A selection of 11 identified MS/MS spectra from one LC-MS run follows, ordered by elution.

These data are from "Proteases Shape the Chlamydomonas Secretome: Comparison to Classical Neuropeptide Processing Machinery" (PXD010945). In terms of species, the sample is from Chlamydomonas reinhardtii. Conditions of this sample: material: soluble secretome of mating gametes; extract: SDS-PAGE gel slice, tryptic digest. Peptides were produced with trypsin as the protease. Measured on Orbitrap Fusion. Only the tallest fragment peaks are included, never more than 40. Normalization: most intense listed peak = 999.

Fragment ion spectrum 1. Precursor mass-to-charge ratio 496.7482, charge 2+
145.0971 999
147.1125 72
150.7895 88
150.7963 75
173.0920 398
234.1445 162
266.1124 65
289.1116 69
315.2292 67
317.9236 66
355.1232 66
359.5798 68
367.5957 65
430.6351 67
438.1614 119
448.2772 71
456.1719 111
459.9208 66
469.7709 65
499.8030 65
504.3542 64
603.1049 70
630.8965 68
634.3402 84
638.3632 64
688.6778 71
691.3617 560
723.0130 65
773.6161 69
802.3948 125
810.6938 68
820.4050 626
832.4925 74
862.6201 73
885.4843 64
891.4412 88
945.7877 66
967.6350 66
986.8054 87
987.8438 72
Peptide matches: {"TAEGADTLSK": "99%"}
Intensity explained: 60%
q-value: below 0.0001
Measured neutral mass: 991.482 Da
Peak assignments:
145.0971: a2
147.1125: y1
173.0920: b2
234.1445: y2
448.2772: y4
634.3402: y6
691.3617: y7
802.3948: y8-18
820.4050: y8
891.4412: y9

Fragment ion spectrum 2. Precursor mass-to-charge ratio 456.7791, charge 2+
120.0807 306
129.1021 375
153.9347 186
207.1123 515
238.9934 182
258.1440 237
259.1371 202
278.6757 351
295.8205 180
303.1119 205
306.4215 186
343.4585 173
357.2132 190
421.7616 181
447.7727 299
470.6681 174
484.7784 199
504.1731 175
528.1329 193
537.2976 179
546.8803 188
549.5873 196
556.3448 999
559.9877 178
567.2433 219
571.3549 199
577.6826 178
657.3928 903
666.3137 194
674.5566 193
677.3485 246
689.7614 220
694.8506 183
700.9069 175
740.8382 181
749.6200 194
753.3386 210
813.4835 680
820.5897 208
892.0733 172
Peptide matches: {"VGVTPVNVK": "90%"}
Intensity explained: 38%
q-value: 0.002
Measured neutral mass: 911.544 Da
Peak assignments:
129.1021: a2
258.1440: int. GVT
278.6757: y5(2+)
357.2132: b4
447.7727: parent-18(2+)
556.3448: y5
657.3928: y6
813.4835: y8

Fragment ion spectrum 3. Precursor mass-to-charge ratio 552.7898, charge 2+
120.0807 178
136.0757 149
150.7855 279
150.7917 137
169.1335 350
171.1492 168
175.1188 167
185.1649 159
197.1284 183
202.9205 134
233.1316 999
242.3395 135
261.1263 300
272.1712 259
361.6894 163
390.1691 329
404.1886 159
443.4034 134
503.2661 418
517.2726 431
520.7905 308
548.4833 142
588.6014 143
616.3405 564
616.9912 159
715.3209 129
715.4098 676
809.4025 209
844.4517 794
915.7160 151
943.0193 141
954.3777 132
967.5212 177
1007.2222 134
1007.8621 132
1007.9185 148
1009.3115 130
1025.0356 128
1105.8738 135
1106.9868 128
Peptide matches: {"M(ox)IEVVLNDR": "99%"}
Intensity explained: 50%
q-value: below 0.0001
Measured neutral mass: 1103.565 Da
Peak assignments:
175.1188: y1
197.1284: b2-64
233.1316: a2
261.1263: b2
390.1691: b3
404.1886: y3
517.2726: y4
520.7905: parent-64(2+)
616.3405: y5
715.4098: y6
844.4517: y7

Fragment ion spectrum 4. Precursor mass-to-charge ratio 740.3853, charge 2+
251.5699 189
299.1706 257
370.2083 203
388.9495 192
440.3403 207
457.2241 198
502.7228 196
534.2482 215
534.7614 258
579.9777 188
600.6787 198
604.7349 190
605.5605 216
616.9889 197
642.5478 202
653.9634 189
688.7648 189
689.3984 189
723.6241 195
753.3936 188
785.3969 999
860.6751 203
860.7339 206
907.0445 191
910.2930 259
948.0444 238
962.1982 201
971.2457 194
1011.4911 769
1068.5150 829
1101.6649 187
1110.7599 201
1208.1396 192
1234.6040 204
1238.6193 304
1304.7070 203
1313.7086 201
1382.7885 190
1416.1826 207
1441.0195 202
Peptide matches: {"AAVGLGPEPGMVPER": "90%"}
Intensity explained: 33%
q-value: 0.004
Measured neutral mass: 1478.756 Da
Peak assignments:
299.1706: b4
534.7614: y10(2+)
785.3969: y7
1011.4911: y9
1068.5150: y10
1238.6193: y12

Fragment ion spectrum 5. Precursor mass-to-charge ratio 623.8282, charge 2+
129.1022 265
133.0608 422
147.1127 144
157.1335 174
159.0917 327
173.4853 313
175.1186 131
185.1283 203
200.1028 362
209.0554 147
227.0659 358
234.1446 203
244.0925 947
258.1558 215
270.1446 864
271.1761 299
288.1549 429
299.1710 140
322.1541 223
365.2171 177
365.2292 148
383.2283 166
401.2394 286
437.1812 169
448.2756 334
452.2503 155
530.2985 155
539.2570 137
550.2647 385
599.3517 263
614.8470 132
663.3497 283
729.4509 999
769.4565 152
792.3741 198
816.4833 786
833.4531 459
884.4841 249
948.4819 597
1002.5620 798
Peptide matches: {"AAGVDGLILDM(ox)R": "99%"}
Intensity explained: 30%
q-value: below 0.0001
Measured neutral mass: 1245.642 Da
Peak assignments:
175.1186: y1
200.1028: b3
258.1558: y2-64
271.1761: a4
299.1710: b4
322.1541: y2
437.1812: y3
550.2647: y4
599.3517: y5-64
663.3497: y5
769.4565: y7-64
833.4531: y7
884.4841: y8-64
948.4819: y8

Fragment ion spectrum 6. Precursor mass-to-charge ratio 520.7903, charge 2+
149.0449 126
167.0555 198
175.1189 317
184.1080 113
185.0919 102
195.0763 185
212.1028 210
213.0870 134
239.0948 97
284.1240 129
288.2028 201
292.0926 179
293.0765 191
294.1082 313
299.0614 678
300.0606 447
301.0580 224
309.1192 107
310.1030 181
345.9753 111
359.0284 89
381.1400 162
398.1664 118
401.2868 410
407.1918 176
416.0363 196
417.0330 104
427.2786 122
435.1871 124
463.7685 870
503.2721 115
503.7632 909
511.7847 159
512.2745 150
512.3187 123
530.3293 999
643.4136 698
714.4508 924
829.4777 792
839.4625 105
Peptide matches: {"NPDALELIR": "99%"}
Intensity explained: 61%
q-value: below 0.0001
Measured neutral mass: 1039.566 Da
Peak assignments:
175.1189: y1
184.1080: a2
185.0919: int. PD-28
195.0763: b2-17
212.1028: b2
213.0870: int. PD
284.1240: int. PDA
288.2028: y2
309.1192: b3-18
310.1030: b3-17
381.1400: b4-17
398.1664: b4
401.2868: y3
463.7685: y8(2+)
511.7847: parent-18(2+)
512.2745: parent-17(2+)
512.3187: y4-18
530.3293: y4
643.4136: y5
714.4508: y6
829.4777: y7

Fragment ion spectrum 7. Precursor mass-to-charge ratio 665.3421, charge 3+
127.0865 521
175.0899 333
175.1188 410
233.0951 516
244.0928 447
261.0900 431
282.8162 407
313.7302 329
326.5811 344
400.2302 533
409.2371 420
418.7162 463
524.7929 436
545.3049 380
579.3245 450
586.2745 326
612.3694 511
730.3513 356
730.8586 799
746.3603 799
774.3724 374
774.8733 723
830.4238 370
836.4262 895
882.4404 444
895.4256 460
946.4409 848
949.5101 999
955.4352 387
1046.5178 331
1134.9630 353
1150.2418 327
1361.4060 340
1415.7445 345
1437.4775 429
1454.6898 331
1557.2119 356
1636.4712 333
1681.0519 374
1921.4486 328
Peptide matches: {"HTLGAVAEGLVAEAM(ox)QPQR": "90%"}
Intensity explained: 34%
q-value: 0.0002
Measured neutral mass: 1993.004 Da
Peak assignments:
175.1188: y1
400.2302: y3
418.7162: b9(2+)
524.7929: b11(2+)
579.3245: b6
746.3603: y6
836.4262: b9
882.4404: y8-64
946.4409: y8
949.5101: b10

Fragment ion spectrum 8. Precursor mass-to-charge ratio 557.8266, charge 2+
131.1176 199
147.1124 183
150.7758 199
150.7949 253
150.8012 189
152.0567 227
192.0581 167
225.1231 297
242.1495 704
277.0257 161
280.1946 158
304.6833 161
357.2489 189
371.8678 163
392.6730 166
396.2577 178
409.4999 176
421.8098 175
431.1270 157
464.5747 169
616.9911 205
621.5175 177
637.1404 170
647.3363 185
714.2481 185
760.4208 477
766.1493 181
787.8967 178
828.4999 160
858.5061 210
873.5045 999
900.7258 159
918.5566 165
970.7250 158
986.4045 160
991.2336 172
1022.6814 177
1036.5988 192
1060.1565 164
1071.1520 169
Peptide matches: {"LQLLDLTGNK": "90%"}
Intensity explained: 32%
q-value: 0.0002
Measured neutral mass: 1113.639 Da
Peak assignments:
147.1124: y1
225.1231: b2-17
242.1495: b2
647.3363: y6
760.4208: y7
873.5045: y8

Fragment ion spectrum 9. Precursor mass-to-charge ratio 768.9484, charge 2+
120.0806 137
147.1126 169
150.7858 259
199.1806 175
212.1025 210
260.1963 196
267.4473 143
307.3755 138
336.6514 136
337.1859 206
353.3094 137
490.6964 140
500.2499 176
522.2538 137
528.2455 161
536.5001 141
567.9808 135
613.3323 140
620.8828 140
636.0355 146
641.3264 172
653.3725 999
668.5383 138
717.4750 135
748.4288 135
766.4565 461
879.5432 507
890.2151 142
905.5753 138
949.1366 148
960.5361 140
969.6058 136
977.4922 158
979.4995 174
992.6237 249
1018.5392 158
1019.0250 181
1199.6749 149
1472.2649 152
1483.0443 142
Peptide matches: {"LGPNYLLLPVNAPR": "90%"}
Intensity explained: 33%
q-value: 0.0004
Measured neutral mass: 1535.882 Da
Peak assignments:
528.2455: b5-17
641.3264: b6-17
653.3725: y6
766.4565: y7
879.5432: y8
992.6237: y9

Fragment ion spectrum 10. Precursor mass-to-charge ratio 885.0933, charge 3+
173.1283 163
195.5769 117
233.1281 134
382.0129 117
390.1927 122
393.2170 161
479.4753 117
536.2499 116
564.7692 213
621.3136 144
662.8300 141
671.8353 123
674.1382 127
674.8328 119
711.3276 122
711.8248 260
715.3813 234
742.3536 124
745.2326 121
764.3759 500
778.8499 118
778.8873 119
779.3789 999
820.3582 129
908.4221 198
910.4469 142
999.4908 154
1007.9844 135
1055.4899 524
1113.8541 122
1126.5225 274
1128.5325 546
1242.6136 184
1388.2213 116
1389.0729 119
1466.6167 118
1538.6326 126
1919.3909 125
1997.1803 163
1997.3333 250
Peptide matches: {"AYHEQLSVAEITNAAFEPASMM(ox)VK": "85%", "AYHEQLSVAEITNAAFEPASM(ox)MVK": "5%"}
Intensity explained: 58%
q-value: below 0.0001
Measured neutral mass: 2652.258 Da
Peak assignments, taking the likeliest candidate:
390.1927: y7(2+)
393.2170: y3
564.7692: b10(2+)
621.3136: b11(2+)
662.8300: b12-18(2+)
671.8353: b12(2+)
715.3813: y7-64
742.3536: b6
764.3759: b14(2+)
779.3789: y7
908.4221: y8
910.4469: b8-18
999.4908: b9
1055.4899: y9
1126.5225: y10
1128.5325: b10

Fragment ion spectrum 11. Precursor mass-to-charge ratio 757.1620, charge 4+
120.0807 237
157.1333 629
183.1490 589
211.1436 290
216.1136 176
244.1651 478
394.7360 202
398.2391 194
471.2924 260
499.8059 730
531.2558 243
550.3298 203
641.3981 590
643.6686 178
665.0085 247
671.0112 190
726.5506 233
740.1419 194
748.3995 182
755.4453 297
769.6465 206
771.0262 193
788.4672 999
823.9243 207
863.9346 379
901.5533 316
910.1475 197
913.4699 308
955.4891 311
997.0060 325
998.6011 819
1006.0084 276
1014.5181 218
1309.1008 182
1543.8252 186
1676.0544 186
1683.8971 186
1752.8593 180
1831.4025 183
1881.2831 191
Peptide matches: {"AIIDAIHSGELDKAEYVTTPIFGLQVPK": "90%"}
Intensity explained: 66%
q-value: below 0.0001
Measured neutral mass: 3024.619 Da
Peak assignments:
120.0807: imm F
157.1333: a2
183.1490: int. PI-28
211.1436: int. PI
244.1651: y2
394.7360: y7(2+)
398.2391: int. GLQV
471.2924: y4
499.8059: y9(2+)
550.3298: y10(2+)
641.3981: y6
788.4672: y7
863.9346: b16(2+)
901.5533: y8
910.1475: y25(3+)
913.4699: b17(2+)
955.4891: b18-17(2+)
998.6011: y9
1006.0084: b19-17(2+)
1014.5181: b19(2+)